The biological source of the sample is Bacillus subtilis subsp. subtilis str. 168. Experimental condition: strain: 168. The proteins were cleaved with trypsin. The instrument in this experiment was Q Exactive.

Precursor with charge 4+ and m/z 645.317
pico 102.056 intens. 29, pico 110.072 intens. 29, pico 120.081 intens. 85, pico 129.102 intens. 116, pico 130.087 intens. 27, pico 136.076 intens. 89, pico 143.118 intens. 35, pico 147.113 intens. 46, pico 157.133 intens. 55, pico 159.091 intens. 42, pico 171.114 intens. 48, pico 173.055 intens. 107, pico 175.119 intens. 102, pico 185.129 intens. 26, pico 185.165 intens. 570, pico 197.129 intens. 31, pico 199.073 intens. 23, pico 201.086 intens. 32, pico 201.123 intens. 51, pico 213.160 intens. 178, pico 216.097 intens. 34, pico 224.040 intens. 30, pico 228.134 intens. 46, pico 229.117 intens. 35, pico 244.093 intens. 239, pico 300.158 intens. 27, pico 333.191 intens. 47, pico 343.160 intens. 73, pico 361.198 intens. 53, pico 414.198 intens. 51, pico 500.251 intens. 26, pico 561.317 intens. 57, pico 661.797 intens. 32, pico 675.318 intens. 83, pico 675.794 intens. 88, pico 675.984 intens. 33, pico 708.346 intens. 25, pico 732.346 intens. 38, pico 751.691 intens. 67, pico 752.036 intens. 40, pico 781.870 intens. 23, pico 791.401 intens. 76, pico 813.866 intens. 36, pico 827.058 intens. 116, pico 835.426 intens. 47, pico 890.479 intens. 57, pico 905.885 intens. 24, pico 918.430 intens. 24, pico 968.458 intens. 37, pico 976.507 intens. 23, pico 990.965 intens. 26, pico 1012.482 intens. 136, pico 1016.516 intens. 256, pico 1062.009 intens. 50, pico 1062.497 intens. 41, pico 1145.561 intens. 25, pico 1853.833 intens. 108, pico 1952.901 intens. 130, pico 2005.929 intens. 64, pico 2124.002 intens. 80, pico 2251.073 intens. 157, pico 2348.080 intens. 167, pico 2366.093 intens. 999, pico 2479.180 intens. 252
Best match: VLDGAVAVLDAQSGVEPQTETVWR with a calcium ion in place of two protons (+37.947 Da); the site is not settled
ID confidence: fairly confident, 90%
Alternatives: none in contention
Source protein: Elongation factor G (fusA, P80868)
Peak identities:
pico 102.056 intens. 29 (imm. E), pico 110.072 intens. 29 (n/a), pico 120.081 intens. 85 (n/a), pico 129.102 intens. 116 (n/a), pico 130.087 intens. 27 (n/a), pico 136.076 intens. 89 (n/a), pico 143.118 intens. 35 (int. AV-CO), pico 147.113 intens. 46 (n/a), pico 157.133 intens. 55 (n/a), pico 159.091 intens. 42 (imm. W), pico 171.114 intens. 48 (int. AV), pico 173.055 intens. 107 (int. DG), pico 175.119 intens. 102 (y1), pico 185.129 intens. 26 (n/a), pico 185.165 intens. 570 (a2), pico 197.129 intens. 31 (n/a), pico 199.073 intens. 23 (n/a), pico 201.086 intens. 32 (n/a), pico 201.123 intens. 51 (int. TV), pico 213.160 intens. 178 (b2), pico 216.097 intens. 34 (int. QS), pico 224.040 intens. 30 (n/a), pico 228.134 intens. 46 (int. GAV), pico 229.117 intens. 35 (int. LD), pico 244.093 intens. 239 (int. DGA), pico 300.158 intens. 27 (n/a), pico 333.191 intens. 47 (n/a), pico 343.160 intens. 73 (int. DGAV), pico 361.198 intens. 53 (y2), pico 414.198 intens. 51 (n/a), pico 500.251 intens. 26 (y8-NH3++), pico 561.317 intens. 57 (y4), pico 661.797 intens. 32 (n/a), pico 675.318 intens. 83 (n/a), pico 675.794 intens. 88 (n/a), pico 675.984 intens. 33 (n/a), pico 708.346 intens. 25 (n/a), pico 732.346 intens. 38 (n/a), pico 751.691 intens. 67 (n/a), pico 752.036 intens. 40 (n/a), pico 781.870 intens. 23 (n/a), pico 791.401 intens. 76 (y6), pico 813.866 intens. 36 (n/a), pico 827.058 intens. 116 (n/a), pico 835.426 intens. 47 (n/a), pico 890.479 intens. 57 (n/a), pico 905.885 intens. 24 (n/a), pico 918.430 intens. 24 (n/a), pico 968.458 intens. 37 (n/a), pico 976.507 intens. 23 (n/a), pico 990.965 intens. 26 (n/a), pico 1012.482 intens. 136 (y18++), pico 1016.516 intens. 256 (y8), pico 1062.009 intens. 50 (y19++), pico 1062.497 intens. 41 (n/a), pico 1145.561 intens. 25 (y9), pico 1853.833 intens. 108 (y16), pico 1952.901 intens. 130 (y17), pico 2005.929 intens. 64 (y18-H2O), pico 2124.002 intens. 80 (n/a), pico 2251.073 intens. 157 (y21), pico 2348.080 intens. 167 (y22-H2O), pico 2366.093 intens. 999 (y22), pico 2479.180 intens. 252 (y23)